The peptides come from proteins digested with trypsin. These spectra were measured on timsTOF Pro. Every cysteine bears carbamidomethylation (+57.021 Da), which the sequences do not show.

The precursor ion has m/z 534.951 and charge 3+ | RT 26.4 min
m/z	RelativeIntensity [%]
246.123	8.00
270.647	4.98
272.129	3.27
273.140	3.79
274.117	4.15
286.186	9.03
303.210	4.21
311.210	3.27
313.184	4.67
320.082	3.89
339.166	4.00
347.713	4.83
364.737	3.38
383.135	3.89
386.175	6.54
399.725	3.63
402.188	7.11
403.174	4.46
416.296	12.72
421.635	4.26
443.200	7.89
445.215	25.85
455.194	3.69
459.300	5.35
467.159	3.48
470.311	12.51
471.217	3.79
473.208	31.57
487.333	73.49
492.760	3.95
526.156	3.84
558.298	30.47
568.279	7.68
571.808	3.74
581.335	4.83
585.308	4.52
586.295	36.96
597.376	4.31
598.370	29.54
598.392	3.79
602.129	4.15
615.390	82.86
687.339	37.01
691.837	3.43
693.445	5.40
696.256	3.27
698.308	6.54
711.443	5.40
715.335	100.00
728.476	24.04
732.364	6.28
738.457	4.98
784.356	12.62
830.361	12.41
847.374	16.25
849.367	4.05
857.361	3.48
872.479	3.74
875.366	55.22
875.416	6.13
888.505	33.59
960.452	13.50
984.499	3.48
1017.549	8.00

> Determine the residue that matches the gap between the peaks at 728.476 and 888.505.
They sit 160.029 apart, and that matches cysteine (C) with carbamidomethylation (residue mass 160.031).

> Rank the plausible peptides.
RDNSLECIQAIKR
Reliability: confident
Alternatives: n/a

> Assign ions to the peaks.
mz,ion
286.186,y2-NH3
303.210,y2
313.184,IQA internal
364.737,y6++
386.175,b3
416.296,y3
445.215,a4
455.194,b4-H2O
470.311,y4-NH3
473.208,b4
487.333,y4
558.298,a5
568.279,b5-H2O
586.295,b5
598.370,y5-NH3
615.390,y5
687.339,a6
698.308,b6-NH3
711.443,y6-NH3
715.335,b6
728.476,y6
847.374,a7
857.361,b7-H2O
875.366,b7
888.505,y7
1017.549,y8

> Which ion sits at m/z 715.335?
You are looking at b6 at m/z 715.335, which corresponds to the first 6 residues (RDNSLE), charge 1+.

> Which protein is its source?
Serotransferrin (tfa, A0A8C7V6K1, Oncorhynchus mykiss), residues 53 to 65 (not unique: other genes encoding it, 2).

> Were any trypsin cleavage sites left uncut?
2, namely after R1 and K12.

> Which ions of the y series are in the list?
y2, y3, y4, y5, y6, y7 and y8.